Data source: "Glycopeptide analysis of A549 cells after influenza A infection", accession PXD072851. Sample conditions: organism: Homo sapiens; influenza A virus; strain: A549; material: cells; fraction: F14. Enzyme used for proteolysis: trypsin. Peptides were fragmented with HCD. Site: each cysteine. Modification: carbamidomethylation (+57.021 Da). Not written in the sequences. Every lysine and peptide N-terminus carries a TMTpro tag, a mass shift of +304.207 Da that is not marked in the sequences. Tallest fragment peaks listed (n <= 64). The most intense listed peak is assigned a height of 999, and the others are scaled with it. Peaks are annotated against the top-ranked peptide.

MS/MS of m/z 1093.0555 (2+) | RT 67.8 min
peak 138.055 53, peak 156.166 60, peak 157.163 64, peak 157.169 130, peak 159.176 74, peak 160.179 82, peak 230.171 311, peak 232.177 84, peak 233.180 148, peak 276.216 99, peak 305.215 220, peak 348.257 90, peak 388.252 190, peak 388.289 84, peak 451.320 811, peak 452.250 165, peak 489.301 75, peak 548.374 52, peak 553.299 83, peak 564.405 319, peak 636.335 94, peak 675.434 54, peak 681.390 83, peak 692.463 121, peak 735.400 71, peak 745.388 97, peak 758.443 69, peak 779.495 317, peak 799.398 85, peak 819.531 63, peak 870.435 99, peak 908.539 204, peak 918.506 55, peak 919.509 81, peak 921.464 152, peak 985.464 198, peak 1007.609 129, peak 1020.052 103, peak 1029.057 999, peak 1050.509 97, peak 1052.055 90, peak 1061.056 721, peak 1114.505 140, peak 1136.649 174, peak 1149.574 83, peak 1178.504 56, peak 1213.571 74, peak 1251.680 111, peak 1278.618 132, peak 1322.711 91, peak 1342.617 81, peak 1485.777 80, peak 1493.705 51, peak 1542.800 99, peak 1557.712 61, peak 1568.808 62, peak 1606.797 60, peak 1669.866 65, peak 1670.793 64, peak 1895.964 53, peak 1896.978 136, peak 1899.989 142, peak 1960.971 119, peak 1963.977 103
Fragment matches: {"451.320": "y1", "1061.056": "p-CH4SO 2+", "564.405": "y2", "779.495": "y4", "305.215": "tag ion", "908.539": "y5", "985.464": "b6-CH4SO", "1136.649": "y7", "452.250": "b1", "1114.505": "b7-CH4SO", "1007.609": "y6", "692.463": "y3", "1251.680": "y8", "870.435": "b5-CH4SO", "636.335": "b3-CH4SO", "1322.711": "y9", "799.398": "b4-CH4SO", "553.299": "b2", "1342.617": "b9-CH4SO", "1485.777": "y10", "489.301": "b2-CH4SO", "1213.571": "b8-CH4SO", "1669.866": "y12-CH4SO", "1670.793": "b12-CH4SO", "1568.808": "y11-CH4SO", "1557.712": "b11-CH4SO", "1178.504": "b7", "675.434": "y3-NH3"}
Peptide: M(+15.99)TM(+15.99)YADEVESQLK, 99%
Error: +1.1 ppm; Matched intensity: 52%; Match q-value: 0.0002; Protein match: Nuclear cap-binding protein subunit 3 (NCBP3, Q53F19); Protein's organism: Homo sapiens